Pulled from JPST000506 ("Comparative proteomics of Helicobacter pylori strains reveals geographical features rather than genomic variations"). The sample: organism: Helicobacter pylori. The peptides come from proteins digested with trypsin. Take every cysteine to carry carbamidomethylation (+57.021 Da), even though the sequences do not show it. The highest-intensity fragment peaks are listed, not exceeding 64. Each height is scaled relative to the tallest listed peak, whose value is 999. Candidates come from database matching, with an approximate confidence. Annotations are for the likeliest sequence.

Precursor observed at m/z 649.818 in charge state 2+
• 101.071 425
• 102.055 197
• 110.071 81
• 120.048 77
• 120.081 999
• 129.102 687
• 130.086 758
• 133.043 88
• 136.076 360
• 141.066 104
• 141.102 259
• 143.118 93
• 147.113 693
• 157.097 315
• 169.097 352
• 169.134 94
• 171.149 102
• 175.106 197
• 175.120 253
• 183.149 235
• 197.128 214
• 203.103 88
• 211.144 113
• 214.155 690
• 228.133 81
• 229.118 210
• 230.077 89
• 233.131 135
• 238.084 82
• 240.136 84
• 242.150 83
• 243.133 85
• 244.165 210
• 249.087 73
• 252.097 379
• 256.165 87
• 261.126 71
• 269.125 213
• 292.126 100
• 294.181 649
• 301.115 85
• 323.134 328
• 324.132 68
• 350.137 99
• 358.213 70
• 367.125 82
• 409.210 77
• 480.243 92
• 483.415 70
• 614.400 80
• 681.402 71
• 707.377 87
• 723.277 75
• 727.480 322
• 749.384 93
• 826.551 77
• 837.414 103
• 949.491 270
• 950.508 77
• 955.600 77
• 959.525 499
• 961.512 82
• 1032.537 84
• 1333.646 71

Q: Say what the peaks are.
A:
E immonium: 102.055
F immonium: 120.081
y1-H2O: 129.102
y1-NH3: 130.086
y1: 147.113
a2: 175.106
b2: 203.103
y2: 294.181
b3: 350.137
y3: 409.210
y4: 480.243
y6: 707.377
y8: 949.491
y9-CH4SO: 1032.537

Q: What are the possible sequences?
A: TTM[+15.9949]LENLADFK [confident, 99%]

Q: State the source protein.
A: Hydrogenase/urease maturation factor HypB (hypB, O25560, Helicobacter pylori), residues 60 to 70.

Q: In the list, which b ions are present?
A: b2 and b3.

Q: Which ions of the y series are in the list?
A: y1, y2, y3, y4, y6 and y8.

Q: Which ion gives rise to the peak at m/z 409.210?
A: The peak at m/z 409.210 comes from y3, that is, the last 3 residues (DFK), charge 1+.